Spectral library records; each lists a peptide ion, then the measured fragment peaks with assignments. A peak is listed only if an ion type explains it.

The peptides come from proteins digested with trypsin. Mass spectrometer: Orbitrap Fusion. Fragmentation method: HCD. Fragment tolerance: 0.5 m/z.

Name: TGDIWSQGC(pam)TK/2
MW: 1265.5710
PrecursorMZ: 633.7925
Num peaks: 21
129.10 140 y1-H2O
147.11 121 y1
230.11 81 y2-H2O
248.09 70 y2
256.11 145 b3-H2O
274.08 951 b3
359.25 333 a4
387.14 124 b4
422.21 85 y3
479.22 221 y4
480.36 77 y4 13C
573.22 101 b5
607.21 119 y5
624.61 96 precursor-H2O(2+)
694.34 669 y6
695.34 203 y6 13C
880.39 999 y7
881.42 350 y7 13C
993.44 195 y8
994.46 116 y8 13C
1108.52 92 y9
Probability: 90%